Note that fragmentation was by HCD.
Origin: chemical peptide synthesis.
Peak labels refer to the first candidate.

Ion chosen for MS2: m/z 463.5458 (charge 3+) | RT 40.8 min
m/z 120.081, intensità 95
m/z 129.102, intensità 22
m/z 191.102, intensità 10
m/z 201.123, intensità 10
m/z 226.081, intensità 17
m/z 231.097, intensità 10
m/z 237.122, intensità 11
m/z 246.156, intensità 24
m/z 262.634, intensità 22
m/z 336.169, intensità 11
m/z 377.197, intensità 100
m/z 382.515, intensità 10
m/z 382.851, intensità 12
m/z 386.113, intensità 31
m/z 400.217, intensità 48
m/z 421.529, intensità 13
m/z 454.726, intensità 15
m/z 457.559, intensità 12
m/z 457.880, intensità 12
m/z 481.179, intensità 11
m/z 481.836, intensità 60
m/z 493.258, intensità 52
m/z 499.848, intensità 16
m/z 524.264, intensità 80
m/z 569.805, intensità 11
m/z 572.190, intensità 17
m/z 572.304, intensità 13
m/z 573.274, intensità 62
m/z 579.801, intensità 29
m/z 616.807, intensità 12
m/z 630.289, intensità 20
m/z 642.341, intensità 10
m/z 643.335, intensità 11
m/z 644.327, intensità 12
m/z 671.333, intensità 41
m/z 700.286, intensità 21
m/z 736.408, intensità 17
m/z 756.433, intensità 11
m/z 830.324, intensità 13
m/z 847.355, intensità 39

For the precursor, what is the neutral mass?
The value is 1387.616 Da, the product of (m/z − 1.00728) and 3.

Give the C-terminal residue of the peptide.
Residue: arginine (R).

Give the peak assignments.
246.156  y2
377.197  y3
524.264  y4
262.634  y4 2+
671.333  y5
336.169  y5 2+
400.217  y6 2+
493.258  y7 2+
573.274  y8 2+
382.515  y8 3+
630.289  y9 2+
226.081  b2-H2O
386.113  b3-H2O
572.190  b4-H2O
700.286  b5-H2O
847.355  b6-H2O
120.081  F immonium
382.851  y8 3+ 13C

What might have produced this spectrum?
ENC(+57.02)WKFFMAR (99%)